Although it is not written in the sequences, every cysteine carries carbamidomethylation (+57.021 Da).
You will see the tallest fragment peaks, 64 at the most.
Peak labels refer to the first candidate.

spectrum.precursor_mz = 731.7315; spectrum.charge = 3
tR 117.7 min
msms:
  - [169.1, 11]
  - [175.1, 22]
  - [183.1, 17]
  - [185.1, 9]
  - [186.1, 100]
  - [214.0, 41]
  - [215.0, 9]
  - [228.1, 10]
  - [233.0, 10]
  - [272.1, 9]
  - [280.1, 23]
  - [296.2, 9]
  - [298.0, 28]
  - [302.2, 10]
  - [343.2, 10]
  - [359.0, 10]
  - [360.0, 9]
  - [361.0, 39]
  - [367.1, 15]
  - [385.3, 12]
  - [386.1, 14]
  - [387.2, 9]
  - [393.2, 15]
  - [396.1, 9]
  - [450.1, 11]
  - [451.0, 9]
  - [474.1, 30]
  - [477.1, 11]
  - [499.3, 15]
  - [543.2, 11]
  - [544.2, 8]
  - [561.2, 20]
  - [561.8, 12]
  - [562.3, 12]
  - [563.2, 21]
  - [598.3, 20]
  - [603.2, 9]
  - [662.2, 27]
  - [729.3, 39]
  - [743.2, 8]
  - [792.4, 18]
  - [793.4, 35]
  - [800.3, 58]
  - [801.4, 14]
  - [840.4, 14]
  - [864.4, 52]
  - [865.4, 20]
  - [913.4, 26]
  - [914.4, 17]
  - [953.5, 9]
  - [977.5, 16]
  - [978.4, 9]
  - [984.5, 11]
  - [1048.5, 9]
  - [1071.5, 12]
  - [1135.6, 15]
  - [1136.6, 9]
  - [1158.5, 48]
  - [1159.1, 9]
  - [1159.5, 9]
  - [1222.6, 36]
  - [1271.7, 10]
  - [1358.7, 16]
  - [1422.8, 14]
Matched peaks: y_1 (175.1) | y_4 (450.1) | y_5 (563.2) | y_6 (662.2) | y_7 (793.4) | y_8 (864.4) | y_9 (977.5) | y_10 (1048.5) | y_11 (1135.6) | y_12 (1222.6) | y_14 (1422.8) | b_2 (214.0) | b_3 (361.0) | b_4 (474.1) | b_5 (561.2) | y_2-H2O (228.1) | b_3-H2O (343.2) | b_5-H2O (543.2) | b_8-H2O (840.4) | b_9-H2O (953.5) | a_2 (186.1) | y_8 13C (865.4) | y_9 13C (978.4) | y_11 13C (1136.6)
Call: NVFISPLSISSALAMVLM[Oxidation]GAR
Confidence: possible
Next best: NVFISPLSLSSALAMVLM[Oxidation]GAR [possible]
These differ only by I and L, which have the same mass.
Neutral mass: 2192.173 Da

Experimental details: Proteins were proteolysed with trypsin. Frag. method: HCD. Fragment masses are of low resolution, good to about 0.5 m/z.